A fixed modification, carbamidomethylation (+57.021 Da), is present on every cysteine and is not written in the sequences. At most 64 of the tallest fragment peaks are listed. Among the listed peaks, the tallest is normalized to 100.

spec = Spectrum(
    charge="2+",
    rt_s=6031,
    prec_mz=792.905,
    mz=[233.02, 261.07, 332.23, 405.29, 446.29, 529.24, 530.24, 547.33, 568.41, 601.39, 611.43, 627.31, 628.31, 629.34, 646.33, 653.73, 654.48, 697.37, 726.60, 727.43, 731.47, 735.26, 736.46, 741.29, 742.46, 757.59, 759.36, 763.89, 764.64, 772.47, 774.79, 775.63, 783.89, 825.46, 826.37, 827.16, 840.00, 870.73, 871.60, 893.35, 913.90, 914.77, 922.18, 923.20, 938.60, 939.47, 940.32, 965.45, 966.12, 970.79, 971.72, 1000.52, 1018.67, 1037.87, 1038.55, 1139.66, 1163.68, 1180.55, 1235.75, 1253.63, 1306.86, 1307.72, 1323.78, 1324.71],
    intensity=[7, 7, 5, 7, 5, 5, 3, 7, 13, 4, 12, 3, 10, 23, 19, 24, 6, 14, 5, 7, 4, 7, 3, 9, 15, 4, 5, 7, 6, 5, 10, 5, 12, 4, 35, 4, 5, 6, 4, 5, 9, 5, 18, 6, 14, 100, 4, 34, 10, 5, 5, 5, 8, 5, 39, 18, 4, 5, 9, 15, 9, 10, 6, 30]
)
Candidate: LFANTVIEEYSYK(+8) [0.99]
Modifications: a heavy SILAC label on K13
Formula: C68[13C]6H109N13[15N]2O23
Explained intensity: 59%
Precursor neutral mass: 1583.795 Da
Order not fixed by the main ion series: L1-F2, S11-K13
What each peak is: 405.29: y3 | 568.41: y4 | 697.37: y5 | 826.37: y6 | 939.47: y7 | 1038.55: y8 | 1139.66: y9 | 1253.63: y10 | 627.31: y10^2 | 1324.71: y11 | 261.07: b2 | 332.23: b3 | 446.29: b4 | 547.33: b5 | 646.33: b6 | 759.36: b7 | 1180.55: b10 | 1307.72: y11-NH3 | 529.24: b5-H2O | 628.31: b6-H2O | 629.34: b6-NH3 | 742.46: b7-NH3 | 1000.52: b9-NH3 | 1163.68: b10-NH3 | 731.47: a7 | 783.89: prec-H2O^2 | 940.32: y7 M+1

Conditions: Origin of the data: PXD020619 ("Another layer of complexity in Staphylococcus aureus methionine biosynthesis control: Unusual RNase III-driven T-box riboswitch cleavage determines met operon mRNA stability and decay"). The material is from Staphylococcus aureus subsp. aureus str. Newman. Peptides were produced with trypsin as the protease. Fragmentation type: CID. Expect fragment mass errors of up to 0.5 m/z.